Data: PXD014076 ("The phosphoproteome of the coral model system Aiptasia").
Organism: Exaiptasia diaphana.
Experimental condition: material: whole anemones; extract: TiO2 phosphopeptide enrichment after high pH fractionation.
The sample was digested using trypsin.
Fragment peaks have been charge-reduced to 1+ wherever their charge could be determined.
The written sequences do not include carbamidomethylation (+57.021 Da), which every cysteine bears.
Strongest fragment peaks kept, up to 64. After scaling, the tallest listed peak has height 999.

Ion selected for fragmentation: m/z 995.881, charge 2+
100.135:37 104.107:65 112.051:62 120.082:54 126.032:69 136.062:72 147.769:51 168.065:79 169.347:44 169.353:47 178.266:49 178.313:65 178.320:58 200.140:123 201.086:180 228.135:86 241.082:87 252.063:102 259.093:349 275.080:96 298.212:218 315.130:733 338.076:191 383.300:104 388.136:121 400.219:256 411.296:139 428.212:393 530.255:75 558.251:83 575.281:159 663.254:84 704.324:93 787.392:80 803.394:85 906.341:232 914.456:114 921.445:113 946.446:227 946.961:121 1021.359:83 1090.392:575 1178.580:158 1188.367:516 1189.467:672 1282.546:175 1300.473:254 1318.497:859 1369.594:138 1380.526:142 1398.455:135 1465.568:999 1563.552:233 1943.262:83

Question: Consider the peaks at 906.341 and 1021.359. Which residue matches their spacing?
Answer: Taking the difference yields 115.018, in agreement with aspartate (D), residue mass 115.027.

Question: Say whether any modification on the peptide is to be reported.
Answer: Yes, it has phosphorylation on S8.

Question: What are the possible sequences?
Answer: {"AENLFEVS[+79.9663]DNEDEEDR": 0.99}

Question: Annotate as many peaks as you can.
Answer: 120.08 -> Imm-F; 200.14 -> internal-NL-CO; 201.09 -> b2+; 228.14 -> internal-NL; 241.08 -> internal-EE-H2O; 259.09 -> internal-EE; 315.13 -> b3+; 400.22 -> a4+; 428.21 -> b4+; 558.25 -> b5-NH3+; 575.28 -> b5+; 663.25 -> y5+; 704.32 -> b6+; 803.39 -> b7+; 906.34 -> y7+; 1021.36 -> y8+; 1090.39 -> y9-H3PO4+; 1188.37 -> y9+; 1189.47 -> y10-H3PO4+; 1318.50 -> y11-H3PO4+; 1398.46 -> y11-H2O+; 1465.57 -> y12-H3PO4+; 1563.55 -> y12+

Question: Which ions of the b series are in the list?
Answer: b2, b3, b4, b5, b6 and b7.

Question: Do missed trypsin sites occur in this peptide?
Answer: No, none.

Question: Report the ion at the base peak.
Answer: At m/z 1465.568: y12-H3PO4+, corresponding to the last 12 residues (FEVSDNEDEEDR), charge 1+ after loss of phosphoric acid.

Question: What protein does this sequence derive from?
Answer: PLAT domain-containing protein (A0A913WZ55), residues 678 to 693 (not unique: other genes encoding it, 1).